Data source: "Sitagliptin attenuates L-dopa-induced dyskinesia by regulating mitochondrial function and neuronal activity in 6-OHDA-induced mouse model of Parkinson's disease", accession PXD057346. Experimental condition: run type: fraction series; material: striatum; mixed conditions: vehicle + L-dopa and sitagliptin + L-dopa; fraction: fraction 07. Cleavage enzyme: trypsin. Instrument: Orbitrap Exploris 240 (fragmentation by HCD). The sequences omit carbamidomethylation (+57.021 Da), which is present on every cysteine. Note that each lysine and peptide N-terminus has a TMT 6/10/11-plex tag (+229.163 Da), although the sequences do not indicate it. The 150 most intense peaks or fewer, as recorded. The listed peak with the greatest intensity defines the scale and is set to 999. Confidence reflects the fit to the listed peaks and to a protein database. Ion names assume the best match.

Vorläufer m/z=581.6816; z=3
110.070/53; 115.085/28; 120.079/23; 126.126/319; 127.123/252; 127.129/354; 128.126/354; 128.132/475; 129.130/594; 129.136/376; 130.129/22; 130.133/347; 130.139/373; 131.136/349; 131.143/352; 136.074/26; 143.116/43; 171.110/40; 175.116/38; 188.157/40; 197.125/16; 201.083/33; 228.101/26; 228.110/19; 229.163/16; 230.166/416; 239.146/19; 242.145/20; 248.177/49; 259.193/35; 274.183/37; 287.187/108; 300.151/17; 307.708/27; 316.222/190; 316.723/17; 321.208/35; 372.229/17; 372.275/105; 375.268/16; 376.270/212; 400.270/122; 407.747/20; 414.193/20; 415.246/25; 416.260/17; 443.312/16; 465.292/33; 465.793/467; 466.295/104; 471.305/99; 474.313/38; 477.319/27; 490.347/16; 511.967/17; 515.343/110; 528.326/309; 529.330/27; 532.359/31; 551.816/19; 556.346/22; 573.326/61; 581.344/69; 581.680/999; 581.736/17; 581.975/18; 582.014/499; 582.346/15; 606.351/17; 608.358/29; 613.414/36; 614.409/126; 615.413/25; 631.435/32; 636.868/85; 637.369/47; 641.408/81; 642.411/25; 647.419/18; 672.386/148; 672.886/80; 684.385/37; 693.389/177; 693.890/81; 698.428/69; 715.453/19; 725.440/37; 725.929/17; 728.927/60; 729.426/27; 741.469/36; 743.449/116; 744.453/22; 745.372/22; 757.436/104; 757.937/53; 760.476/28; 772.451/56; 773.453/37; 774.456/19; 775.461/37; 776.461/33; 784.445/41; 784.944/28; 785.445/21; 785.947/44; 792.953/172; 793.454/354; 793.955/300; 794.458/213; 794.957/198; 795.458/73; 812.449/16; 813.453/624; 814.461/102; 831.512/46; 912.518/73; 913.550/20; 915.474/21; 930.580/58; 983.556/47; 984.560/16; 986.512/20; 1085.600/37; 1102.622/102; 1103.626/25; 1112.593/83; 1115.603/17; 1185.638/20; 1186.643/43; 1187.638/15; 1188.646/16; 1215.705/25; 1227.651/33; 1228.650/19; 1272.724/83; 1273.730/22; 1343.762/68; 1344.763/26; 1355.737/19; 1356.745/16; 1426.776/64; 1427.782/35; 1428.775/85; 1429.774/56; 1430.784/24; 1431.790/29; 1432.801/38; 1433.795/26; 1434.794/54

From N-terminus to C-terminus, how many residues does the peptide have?
Peptide length = 13 residues.

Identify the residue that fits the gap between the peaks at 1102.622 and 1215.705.
The distance between the peaks is 113.083, which fits the residue mass of leucine or isoleucine (L/I), 113.084.

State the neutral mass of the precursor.
Evaluating 3 × (m/z − 1.00728) gives 1742.023 Da.

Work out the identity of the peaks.
376.27 is y1 +K, 631.44 is y3 +VR, 316.22 is y3++, 760.48 is y4 +E, 831.51 is y5 +A, 416.26 is y5++, 930.58 is y6 +V, 465.79 is y6++, 1102.62 is y8 +GD, 551.82 is y8++, 1215.71 is y9 +L, 608.36 is y9++, 1272.72 is y10 +G, 636.87 is y10++, 1343.76 is y11 +A, 672.39 is y11++, 728.93 is y12++ +I, 287.19 is b1 +G, 400.27 is b2 +I, 471.31 is b3 +A, 528.33 is b4 +G, 641.41 is b5 +L, 698.43 is b6 +G, 813.45 is b7 +D, 912.52 is b8 +V, 983.56 is b9 +A, 1112.59 is b10 +E, 684.39 is b12++ +VR, 515.34 is y2-NH3, 614.41 is y3-NH3, 307.71 is y3-NH3++, 743.45 is y4-NH3, 372.23 is y4-NH3++, 407.75 is y5-NH3++, 913.55 is y6-NH3, 1085.60 is y8-NH3, 259.19 is a1, 372.28 is a2, 443.31 is a3, 613.41 is a5, 581.68 is prec+++, 143.12 is internal GL-CO, 171.11 is internal GL, 201.08 is internal AE, 242.15 is internal IAG, 300.15 is internal VAE, 230.17 is intact tag, 126.13 is tag reporter, 127.12 is tag reporter, 127.13 is tag reporter, 128.13 is tag reporter, 128.13 is tag reporter, 129.13 is tag reporter, 129.14 is tag reporter, 130.13 is tag reporter, 130.13 is tag reporter, 130.14 is tag reporter, 131.14 is tag reporter, 131.14 is tag reporter, 316.72 is y3++ isotope, 466.30 is y6++ isotope, 529.33 is b4 isotope, 582.01 is prec+++ isotope, 582.35 is prec+++ 2nd isotope, 615.41 is y3-NH3 isotope, 637.37 is y10++ isotope, 642.41 is b5 isotope, 672.89 is y11++ isotope, 729.43 is y12++ isotope, 744.45 is y4-NH3 isotope, 814.46 is b7 isotope, 984.56 is b9 isotope, 1103.63 is y8 isotope, 1273.73 is y10 isotope, 1344.76 is y11 isotope

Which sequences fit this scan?
1. GIAGLGDVAEVRK, probability 0.99

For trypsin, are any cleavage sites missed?
n = 1; after R12.